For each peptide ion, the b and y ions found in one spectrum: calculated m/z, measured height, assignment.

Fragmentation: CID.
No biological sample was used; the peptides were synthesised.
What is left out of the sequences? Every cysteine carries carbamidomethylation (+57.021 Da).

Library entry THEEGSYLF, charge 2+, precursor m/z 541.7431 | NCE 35
'166.086','23' (y1)
'239.114','1' (b2)
'249.103','1' (b4(2+))
'279.170','16' (y2)
'321.130','1' (b6(2+))
'368.156','2' (b3)
'402.662','6' (b7(2+))
'442.234','6' (y3)
'459.204','72' (b8(2+))
'491.219','1' (y8(2+))
'497.199','3' (b4)
'529.266','1' (y4)
'554.221','1' (b5)
'586.287','1' (y5)
'641.253','9' (b6)
'715.330','1' (y6)
'804.316','48' (b7)
'844.372','1' (y7)
'917.400','100' (b8)
'981.431','1' (y8)

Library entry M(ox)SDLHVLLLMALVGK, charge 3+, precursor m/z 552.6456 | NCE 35
'204.134','10' (y2)
'208.647','1' (y4(2+))
'235.075','4' (b2)
'244.166','2' (y5(2+))
'300.626','5' (b5(2+))
'303.203','17' (y3)
'309.686','8' (y6(2+))
'350.102','23' (b3)
'350.160','23' (b6(2+))
'366.228','18' (y7(2+))
'406.702','45' (b7(2+))
'416.287','29' (y4)
'422.770','15' (y8(2+))
'463.186','47' (b4)
'463.244','47' (b8(2+))
'479.312','9' (y9(2+))
'487.324','70' (y5)
'519.786','88' (b9(2+))
'528.846','12' (y10(2+))
'585.307','27' (b10(2+))
'597.376','5' (y11(2+))
'600.245','12' (b5)
'618.364','100' (y6)
'620.825','32' (b11(2+))
'653.918','23' (y12(2+))
'677.367','19' (b12(2+))
'699.313','13' (b6)
'711.431','19' (y13(2+))
'726.901','23' (b13(2+))
'731.448','70' (y7)
'754.947','26' (y14(2+))
'755.412','26' (b14(2+))
'812.397','24' (b7)
'844.532','43' (y8)
'925.481','32' (b8)
'957.617','18' (y9)
'1038.565','15' (b9)
'1056.685','3' (y10)
'1169.606','1' (b10)
'1240.643','2' (b11)
'1353.727','1' (b12)

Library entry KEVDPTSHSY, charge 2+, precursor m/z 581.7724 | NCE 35
'182.081','3' (y1)
'258.145','5' (b2)
'269.113','12' (y2)
'285.150','1' (b5(2+))
'335.674','1' (b6(2+))
'346.156','6' (y6(2+))
'357.213','9' (b3)
'379.190','1' (b7(2+))
'406.172','8' (y3)
'447.719','22' (b8(2+))
'472.240','88' (b4)
'491.235','69' (b9(2+))
'493.204','7' (y4)
'517.725','4' (y9(2+))
'569.293','2' (b5)
'594.252','2' (y5)
'670.341','6' (b6)
'691.305','100' (y6)
'757.373','16' (b7)
'806.332','18' (y7)
'894.432','21' (b8)
'905.400','23' (y8)
'981.464','1' (b9)
'1034.443','28' (y9)

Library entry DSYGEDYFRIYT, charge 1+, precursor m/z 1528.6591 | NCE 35
'552.194','1' (b5)
'552.314','1' (y4)
'667.221','1' (b6)
'699.382','1' (y5)
'830.284','1' (b7)
'862.446','46' (y6)
'977.352','10' (b8)
'977.473','10' (y7)
'1106.515','1' (y8)
'1133.453','8' (b9)
'1163.537','2' (y9)
'1246.537','3' (b10)
'1326.600','4' (y10)
'1409.601','8' (b11)
'1413.632','100' (y11)

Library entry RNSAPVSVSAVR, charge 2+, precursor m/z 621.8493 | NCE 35
'175.119','8' (y1)
'271.151','9' (b2)
'274.187','4' (y2)
'313.174','6' (b6(2+))
'345.224','6' (y3)
'356.690','3' (b7(2+))
'358.183','13' (b3)
'359.216','2' (y7(2+))
'406.225','4' (b8(2+))
'407.743','6' (y8(2+))
'429.220','29' (b4)
'432.257','27' (y4)
'443.261','1' (y9(2+))
'449.741','8' (b9(2+))
'485.259','3' (b10(2+))
'526.273','5' (b5)
'531.325','9' (y5)
'534.793','3' (b11(2+))
'543.799','1' (y11(2+))
'618.357','2' (y6)
'625.342','15' (b6)
'712.374','27' (b7)
'717.425','5' (y7)
'811.442','41' (b8)
'814.478','89' (y8)
'885.515','39' (y9)
'898.474','23' (b9)
'969.511','57' (b10)
'972.547','58' (y10)
'1068.580','96' (b11)
'1086.590','100' (y11)

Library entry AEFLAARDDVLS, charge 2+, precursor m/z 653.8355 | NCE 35
'201.087','1' (b2)
'219.134','9' (y2)
'318.202','1' (y3)
'348.155','3' (b3)
'380.211','1' (b7(2+))
'388.201','1' (y7(2+))
'423.719','1' (y8(2+))
'433.229','2' (y4)
'437.725','1' (b8(2+))
'461.239','3' (b4)
'480.261','1' (y9(2+))
'495.238','2' (b9(2+))
'532.277','4' (b5)
'544.772','41' (b10(2+))
'548.256','2' (y5)
'553.796','5' (y10(2+))
'601.314','100' (b11(2+))
'603.314','4' (b6)
'618.317','1' (y11(2+))
'704.357','5' (y6)
'759.415','4' (b7)
'775.394','8' (y7)
'846.432','8' (y8)
'874.442','2' (b8)
'959.516','4' (y9)
'989.469','5' (b9)
'1088.537','70' (b10)
'1106.584','2' (y10)
'1201.621','2' (b11)

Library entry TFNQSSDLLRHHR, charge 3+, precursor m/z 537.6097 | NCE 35
'175.119','1' (y1)
'225.122','1' (y3(2+))
'249.123','7' (b2)
'303.173','1' (y4(2+))
'312.178','1' (y2)
'359.715','1' (y5(2+))
'363.166','1' (b3)
'416.257','4' (y6(2+))
'449.237','2' (y3)
'473.770','3' (y7(2+))
'491.225','2' (b4)
'517.286','6' (y8(2+))
'560.802','10' (y9(2+))
'578.257','1' (b5)
'581.796','1' (b10(2+))
'605.338','1' (y4)
'624.831','7' (y10(2+))
'650.326','1' (b11(2+))
'665.289','1' (b6)
'681.853','100' (y11(2+))
'718.422','1' (y5)
'718.855','1' (b12(2+))
'755.387','3' (y12(2+))
'780.316','1' (b7)
'831.506','1' (y6)
'893.400','1' (b8)
'946.533','1' (y7)
'1006.484','1' (b9)
'1162.585','1' (b10)
'1299.644','1' (b11)